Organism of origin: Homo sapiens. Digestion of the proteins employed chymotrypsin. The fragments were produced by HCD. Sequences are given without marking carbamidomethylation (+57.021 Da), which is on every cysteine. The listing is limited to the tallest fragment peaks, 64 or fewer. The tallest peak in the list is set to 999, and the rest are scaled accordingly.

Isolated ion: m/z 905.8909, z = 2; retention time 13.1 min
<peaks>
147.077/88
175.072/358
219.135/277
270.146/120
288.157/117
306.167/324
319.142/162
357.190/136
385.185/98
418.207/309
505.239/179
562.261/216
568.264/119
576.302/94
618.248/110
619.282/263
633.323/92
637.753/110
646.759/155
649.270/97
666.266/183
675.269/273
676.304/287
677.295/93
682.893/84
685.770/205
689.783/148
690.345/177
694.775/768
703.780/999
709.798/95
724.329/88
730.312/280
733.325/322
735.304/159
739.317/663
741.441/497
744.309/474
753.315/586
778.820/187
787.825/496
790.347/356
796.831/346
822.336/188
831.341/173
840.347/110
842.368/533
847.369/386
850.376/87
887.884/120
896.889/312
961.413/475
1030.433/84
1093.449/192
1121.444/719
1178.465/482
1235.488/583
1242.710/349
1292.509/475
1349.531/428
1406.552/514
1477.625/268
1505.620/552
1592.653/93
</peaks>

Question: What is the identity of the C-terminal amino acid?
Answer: Leucine or isoleucine, L/I.

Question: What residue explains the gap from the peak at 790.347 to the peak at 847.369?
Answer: Gap: 57.022 | Match: glycine (G) | Residue mass: 57.021

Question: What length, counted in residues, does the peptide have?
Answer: Peptide length = 23 residues.

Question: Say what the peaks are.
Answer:
y2	219.14
y3	306.17
y7	576.30
y8	633.32
y9	690.35
y10	850.38
b2	175.07
b4	418.21
b5	505.24
b6	562.26
b7	619.28
b8	676.30
b9	733.33
b10	790.35
b11	847.37
b13	961.41
b14	1121.44
b15	1178.47
b16	1235.49
b16++	618.25
b17	1292.51
b17++	646.76
b18	1349.53
b18++	675.27
b19	1406.55
b19++	703.78
b20	1505.62
b20++	753.32
b21	1592.65
b21++	796.83
b22++	840.35
y3-H2O	288.16
b17-H2O++	637.75
b18-H2O++	666.27
b19-H2O++	694.78
b20-H2O++	744.31
b21-H2O++	787.83
b22-H2O++	831.34
a2	147.08
a14	1093.45
a20	1477.63
p-H2O++	896.89

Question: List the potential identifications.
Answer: SSSRSGGGGGGGGCGGGGGVSSL
Probability: 99%

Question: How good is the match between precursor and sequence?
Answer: Error in ppm: +0.7 (calculated m/z 905.8903).